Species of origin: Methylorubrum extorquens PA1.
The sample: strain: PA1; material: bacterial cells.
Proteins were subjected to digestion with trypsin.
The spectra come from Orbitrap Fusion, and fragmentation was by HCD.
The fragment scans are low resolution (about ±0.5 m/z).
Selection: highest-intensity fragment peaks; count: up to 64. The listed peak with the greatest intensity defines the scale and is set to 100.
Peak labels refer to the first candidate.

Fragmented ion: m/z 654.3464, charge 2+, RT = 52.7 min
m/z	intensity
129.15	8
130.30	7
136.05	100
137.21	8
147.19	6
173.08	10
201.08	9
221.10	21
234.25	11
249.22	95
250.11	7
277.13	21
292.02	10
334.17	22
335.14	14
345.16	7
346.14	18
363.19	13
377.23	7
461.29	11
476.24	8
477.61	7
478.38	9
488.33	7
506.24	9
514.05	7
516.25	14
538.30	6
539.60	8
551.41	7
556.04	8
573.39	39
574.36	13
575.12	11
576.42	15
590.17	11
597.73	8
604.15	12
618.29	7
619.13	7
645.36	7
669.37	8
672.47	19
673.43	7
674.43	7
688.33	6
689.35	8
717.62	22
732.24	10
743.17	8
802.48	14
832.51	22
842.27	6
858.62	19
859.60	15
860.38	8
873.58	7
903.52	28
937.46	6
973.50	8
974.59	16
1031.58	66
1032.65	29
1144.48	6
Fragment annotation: 129.15 = y1-H2O+ | 136.05 = imm(Y) | 147.19 = y1+ | 234.25 = y2+ | 249.22 = a2+ | 277.13 = b2+ | 334.17 = b3+ | 345.16 = y3-H2O+ | 346.14 = y3-NH3+ | 363.19 = y3+ | 377.23 = a4+ | 516.25 = y10++ | 573.39 = b6-H2O+ | 574.36 = b6-H2O+ iso1 | 645.36 = p-H2O++ | 832.51 = y7+ | 903.52 = y8+ | 974.59 = y9+ | 1031.58 = y10+ | 1032.65 = y10+ iso1
Shortlist:
- LYGAADIQIESK - 99%
PTMs: none; Mass error: +1.0 ppm; Matched intensity: 56%; Bonds covered: 7 of 11; Protein match: Formate--tetrahydrofolate ligase (fhs, A9VZT0); Taxon: Methylorubrum extorquens; Measured neutral mass: 1306.678 Da; Residues whose order the peaks leave open: L1-Y2, D6-I9